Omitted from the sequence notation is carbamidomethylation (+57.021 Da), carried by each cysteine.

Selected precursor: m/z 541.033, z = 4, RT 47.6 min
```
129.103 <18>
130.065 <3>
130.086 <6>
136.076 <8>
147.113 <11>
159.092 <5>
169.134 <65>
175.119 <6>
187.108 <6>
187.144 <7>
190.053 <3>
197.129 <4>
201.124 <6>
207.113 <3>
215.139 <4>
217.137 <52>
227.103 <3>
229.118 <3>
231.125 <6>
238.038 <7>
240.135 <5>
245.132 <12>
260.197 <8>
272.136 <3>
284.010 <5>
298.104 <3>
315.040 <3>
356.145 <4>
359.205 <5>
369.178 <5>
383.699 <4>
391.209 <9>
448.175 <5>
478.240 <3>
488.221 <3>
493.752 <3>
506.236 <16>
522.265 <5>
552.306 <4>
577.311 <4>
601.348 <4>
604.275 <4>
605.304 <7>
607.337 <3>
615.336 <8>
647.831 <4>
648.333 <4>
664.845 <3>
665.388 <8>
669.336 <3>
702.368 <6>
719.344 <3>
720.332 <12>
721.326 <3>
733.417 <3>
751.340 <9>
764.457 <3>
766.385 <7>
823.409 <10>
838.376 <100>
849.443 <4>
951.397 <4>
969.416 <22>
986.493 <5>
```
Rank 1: DRFSVN(+0.98)LDVKHFSPEELK
P(correct): 85%
Alternatives: DRFSVNLDVKHFSPEELK isolated at M+1 [15%]
PTMs: deamidation on N6
Elemental formula: C97H149N25O31
Theoretical neutral mass: 2160.0851 Da
Backbone bonds with an ion: 12 of 17
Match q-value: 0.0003
Residues the ladder does not order: D1-R2, F3-S4, V9-K10, P14-E16
Fragment ions, assuming the first:
```
129.103 <18> (y1-H2O)
130.065 <3> (none)
130.086 <6> (y1-NH3)
136.076 <8> (none)
147.113 <11> (y1)
159.092 <5> (none)
169.134 <65> (none)
175.119 <6> (none)
187.108 <6> (none)
187.144 <7> (none)
190.053 <3> (none)
197.129 <4> (none)
201.124 <6> (none)
207.113 <3> (none)
215.139 <4> (none)
217.137 <52> (none)
227.103 <3> (none)
229.118 <3> (none)
231.125 <6> (none)
238.038 <7> (none)
240.135 <5> (none)
245.132 <12> (none)
260.197 <8> (y2)
272.136 <3> (b2)
284.010 <5> (none)
298.104 <3> (none)
315.040 <3> (none)
356.145 <4> (int(PEE))
359.205 <5> (none)
369.178 <5> (none)
383.699 <4> (none)
391.209 <9> (a3)
448.175 <5> (none)
478.240 <3> (a4)
488.221 <3> (b4-H2O)
493.752 <3> (y8^2+)
506.236 <16> (b4)
522.265 <5> (none)
552.306 <4> (none)
577.311 <4> (a5)
601.348 <4> (none)
604.275 <4> (none)
605.304 <7> (b5)
607.337 <3> (y10^2+)
615.336 <8> (y5)
647.831 <4> (b11-H2O^2+)
648.333 <4> (b11-H2O^2+ isotope)
664.845 <3> (y11^2+)
665.388 <8> (none)
669.336 <3> (none)
702.368 <6> (y6)
719.344 <3> (none)
720.332 <12> (b6)
721.326 <3> (none)
733.417 <3> (none)
751.340 <9> (none)
764.457 <3> (none)
766.385 <7> (none)
823.409 <10> (none)
838.376 <100> (none)
849.443 <4> (y7)
951.397 <4> (none)
969.416 <22> (none)
986.493 <5> (y8)
```

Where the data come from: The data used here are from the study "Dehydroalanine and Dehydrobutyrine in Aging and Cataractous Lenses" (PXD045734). Taxonomy: Homo sapiens. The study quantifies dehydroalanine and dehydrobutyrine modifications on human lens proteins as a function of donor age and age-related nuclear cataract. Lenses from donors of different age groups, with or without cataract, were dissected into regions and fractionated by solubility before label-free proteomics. Sample details: material: lens fiber cells; extract: urea-insoluble fraction; lens region: inner nucleus. Protease: trypsin. Mass spectrometer: Q Exactive. Fragmentation method: HCD.